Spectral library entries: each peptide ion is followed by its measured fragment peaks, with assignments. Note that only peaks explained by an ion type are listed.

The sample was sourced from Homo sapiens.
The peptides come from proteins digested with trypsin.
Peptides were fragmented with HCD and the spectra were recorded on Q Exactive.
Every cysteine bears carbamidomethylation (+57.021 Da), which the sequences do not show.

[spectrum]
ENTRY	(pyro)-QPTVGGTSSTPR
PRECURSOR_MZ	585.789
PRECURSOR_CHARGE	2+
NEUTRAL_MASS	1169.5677
#mz	I	annotation
112.0869	42	R-NH3 immonium
158.0925	54	y1-NH3
173.1283	401	TV-CO internal
175.1187	179	y1
181.0963	102	a2
201.1231	79	TV internal
209.0912	169	b2
216.0974	68	GGT internal
255.1446	131	y2-NH3
272.1714	176	y2
292.1290	52	b3-H2O
310.1396	138	b3
373.2204	51	y3
381.2130	219	a4
391.1964	82	b4-H2O
409.2076	153	b4
460.2498	57	y4
466.2273	73	b5
547.2841	139	y5
576.7820	116	parent-H2O++
577.2859	134	parent-H2O++ iso1
648.3313	80	y6
693.3113	40	b8-H2O
705.3509	188	y7
744.3629	135	y8-H2O
762.3749	999	y8
861.4418	51	y9
962.4815	41	y10
Reliability: high, 99%

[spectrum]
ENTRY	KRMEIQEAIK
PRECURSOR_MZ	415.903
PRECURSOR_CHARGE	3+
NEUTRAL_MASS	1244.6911
#mz	I	annotation
112.0867	56	R-NH3 immonium
129.1019	634	y1-H2O
130.0860	741	y1-NH3
147.1125	791	y1
173.0919	56	EA-CO internal
201.0860	156	EA internal
240.0969	51	QE-H2O internal
258.1087	73	QE internal
260.1969	185	y2
264.6331	211	b4-NH3++
268.1770	339	b2-NH3
273.1462	90	b4++
285.2032	56	b2
311.1345	67	QEA-H2O internal
329.1441	119	QEA internal
329.6880	102	b5++
331.2341	180	y3
351.2144	55	y6++
385.2028	119	b6-NH3++
399.2181	50	b3-NH3
410.2270	999	parent-NH3+++
442.2649	77	y4-H2O
449.7254	56	b7-NH3++
458.2361	89	b7++
460.2746	235	y4
485.2451	81	b8-NH3++
493.7577	121	b8++
517.2909	117	a4
528.2589	450	b4-NH3
545.2866	266	b4
550.2961	65	b9++
550.8000	73	b9++ iso1
559.3046	81	y9++
570.3223	71	y5-H2O
571.3069	240	y5-NH3
588.3329	191	y5
630.3716	61	a5
641.3450	161	b5-NH3
658.3767	129	b5
969.4804	50	b8-NH3
Reliability: high, 99%

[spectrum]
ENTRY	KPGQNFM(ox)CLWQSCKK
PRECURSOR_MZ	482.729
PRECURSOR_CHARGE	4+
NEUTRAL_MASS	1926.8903
#mz	I	annotation
120.0806	999	F immonium
129.1021	476	y1-H2O
130.0863	88	y1-NH3
133.0431	77	C(cam) immonium
147.1127	134	y1
159.0914	126	W immonium
226.1547	40	b2
418.7067	60	y6++
466.7304	70	y7-NH3++
468.5454	64	y10+++
475.2503	44	y7++
478.4773	66	parent-NH3++++
522.2710	63	y4
525.2780	85	b5
555.2645	166	y8++
628.7823	105	y9++
633.3073	37	y5-NH3
650.3295	37	y5
672.3430	43	b6
836.4110	86	y6
Reliability: high, 99%

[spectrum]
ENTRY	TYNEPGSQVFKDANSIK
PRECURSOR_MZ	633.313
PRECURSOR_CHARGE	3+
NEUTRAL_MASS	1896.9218
#mz	I	annotation
120.0805	44	F immonium
129.1021	137	y1-H2O
130.0863	73	y1-NH3
136.0755	304	Y immonium
147.1126	131	y1
155.0811	67	PG internal
202.0821	59	NS internal
216.0976	126	SQ internal
226.0820	84	NE-H2O internal
237.1231	999	a2
242.1133	44	PGS internal
244.0929	105	NE internal
260.1958	31	y2
265.1183	272	b2
273.1189	26	GSQ internal
278.1143	42	YN internal
372.1859	26	GSQV internal
379.1597	56	b3
469.2372	35	PGSQV internal
508.2016	83	b4
532.3071	37	y5
627.3086	40	parent-H2O+++
627.6400	73	parent-NH3+++
647.3394	81	y6
687.3505	31	y13-NH3++
695.8689	625	y13++
751.3828	45	y14-H2O++
760.3911	113	y14++
775.4288	33	y7
808.9023	52	y15-NH3++
817.4116	537	y15++
922.4971	77	y8
1021.5623	40	y9
1390.7312	27	y13
Reliability: high, 99%

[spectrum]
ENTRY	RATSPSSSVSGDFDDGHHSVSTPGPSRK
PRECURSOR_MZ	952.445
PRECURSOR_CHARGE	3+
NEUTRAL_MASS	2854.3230
#mz	I	annotation
110.0710	999	H immonium
120.0807	60	F immonium
167.0929	55	GH-CO internal
195.0873	42	GH internal
211.1192	31	b2-NH3
225.0984	90	HS internal
324.1675	35	HSV internal
416.2248	45	b4
470.2712	34	y4-NH3
496.2514	41	b5-NH3
513.2730	97	b5
567.8032	32	y11-H2O++
576.8103	86	y11++
624.3448	97	y6-NH3
641.3723	232	y6
673.8475	117	y13++
731.3604	92	y14++
742.4201	41	y7
746.3776	31	a8
774.3748	43	b8
829.4540	160	y8
845.4479	53	a9
852.3654	65	b17++
862.4136	36	y16++
862.9076	46	y16++ iso1
873.4457	41	b9
920.8969	55	b18++
921.3983	69	b18++ iso1
928.5207	115	y9
946.4413	231	parent-H2O+++
964.4150	58	b19++
1015.5513	295	y10
1099.4780	30	b22-NH3++
1115.5009	41	b12-NH3
1132.5227	172	b12
1152.6074	149	y11
1394.6184	115	b14
1492.6176	38	b15-NH3
1509.6423	137	b15
1566.6571	93	b16
1703.7253	51	b17
Reliability: high, 99%

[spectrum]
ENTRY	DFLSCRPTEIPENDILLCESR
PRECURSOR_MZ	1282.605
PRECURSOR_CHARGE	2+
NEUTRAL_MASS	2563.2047
#mz	I	annotation
112.0870	308	R-NH3 immonium
120.0812	155	F immonium
133.0433	279	C(cam) immonium
157.1097	117	y1-H2O
158.0927	234	y1-NH3
175.1186	607	y1
199.1064	196	PT internal
201.1241	126	LS internal
227.1761	129	IL internal
235.1068	682	a2
245.1248	158	y2-NH3
248.0699	309	SC internal
262.1501	848	y2
263.1022	623	b2
290.0820	170	CE internal
310.1406	265	PTE-H2O internal
328.1523	141	PTE internal
341.1455	197	PEN internal
376.1866	314	b3
391.1928	149	y3
456.1729	709	PEND internal
534.2009	174	y4-NH3
551.2306	202	y4
569.2570	217	PENDI internal
664.3140	244	y5
777.3831	205	y6
779.3539	289	b6
890.4755	999	y7
1078.5015	179	b18-H2O++
1106.5062	459	b9
1119.5317	149	y9
1191.5809	141	a10
1219.5743	313	b10
1225.0900	483	y20++
1225.5951	903	y20++ iso1
1273.5812	167	parent-H2O++
1274.1196	559	parent-NH3++
1345.6338	495	y11
1674.7418	351	b14
1785.8781	257	y15
Reliability: high, 99%